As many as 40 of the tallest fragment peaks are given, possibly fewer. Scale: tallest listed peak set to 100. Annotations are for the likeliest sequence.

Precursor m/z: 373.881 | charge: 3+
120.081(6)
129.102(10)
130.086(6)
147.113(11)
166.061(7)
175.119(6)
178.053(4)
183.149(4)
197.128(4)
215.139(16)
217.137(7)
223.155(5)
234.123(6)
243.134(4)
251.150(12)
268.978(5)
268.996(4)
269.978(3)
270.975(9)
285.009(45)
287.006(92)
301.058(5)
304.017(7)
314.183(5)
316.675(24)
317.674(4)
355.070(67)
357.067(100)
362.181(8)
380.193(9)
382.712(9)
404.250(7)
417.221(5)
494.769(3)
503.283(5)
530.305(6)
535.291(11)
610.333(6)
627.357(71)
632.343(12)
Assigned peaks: y1 +R (175.119), y3 +QN (417.221), y4 +L (530.305), y5 +P (627.357), y5 2+ (314.183), y6 2+ +H (382.712), b2 +LE (243.134), y5-NH3 (610.333), y8-H2O 2+ (494.769), a2 (215.139), ELH-H2O internal (362.181), ELH internal (380.193)
ID: LELHPLQNR, probability 99%
Modified residues: none
Chemical formula: C49H82N16O14
Calculated monoisotopic mass: 1118.6196 Da
Bonds covered: 6 of 8
Source protein: Eukaryotic translation initiation factor 4E type 1B (EIF4E1B, A6NMX2)
Residues the ladder does not order: L1-E2, Q7-N8

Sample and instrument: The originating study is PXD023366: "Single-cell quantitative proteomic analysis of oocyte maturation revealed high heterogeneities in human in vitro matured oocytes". Organism of origin: Homo sapiens. Sample details: material: oocyte (single cell); time: metaphase II; treatment: in vitro maturation. Digestion of the proteins employed trypsin. The instrument in this experiment was Q Exactive HF; ions were fragmented by HCD.